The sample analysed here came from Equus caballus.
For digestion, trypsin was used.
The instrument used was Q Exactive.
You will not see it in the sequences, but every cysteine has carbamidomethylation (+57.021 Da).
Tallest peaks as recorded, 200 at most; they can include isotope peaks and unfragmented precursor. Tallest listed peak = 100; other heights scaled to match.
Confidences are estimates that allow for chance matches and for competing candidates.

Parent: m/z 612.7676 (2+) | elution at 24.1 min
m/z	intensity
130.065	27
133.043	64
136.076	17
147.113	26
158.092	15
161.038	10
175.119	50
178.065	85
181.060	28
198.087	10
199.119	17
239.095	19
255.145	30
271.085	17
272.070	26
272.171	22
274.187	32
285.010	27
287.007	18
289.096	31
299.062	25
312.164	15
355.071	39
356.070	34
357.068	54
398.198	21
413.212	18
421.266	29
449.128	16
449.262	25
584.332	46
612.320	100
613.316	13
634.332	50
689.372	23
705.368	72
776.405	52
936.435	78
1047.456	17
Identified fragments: 133.04 a1, 158.09 y1-NH3, 175.12 y1, 255.15 y2-NH3, 271.09 b2-H2O, 272.07 b2-NH3, 272.17 y2, 289.10 b2, 312.16 y3-NH3, 413.21 y4-NH3, 449.13 b3, 634.33 y6, 705.37 y7, 776.41 y8, 936.44 y9
Rank 1: CQCAAGFTGPR
Reliability: 99%
Intensity explained: 43% | Bond coverage: 6 of 10 | Protein: Sushi, von Willebrand factor type A, EGF and pentraxin domain-containing protein 1 (SVEP1, F6Z058) | Species: Equus caballus | Observed mass: 1223.521 Da | Residues the ladder does not order: C1-Q2, G6-G9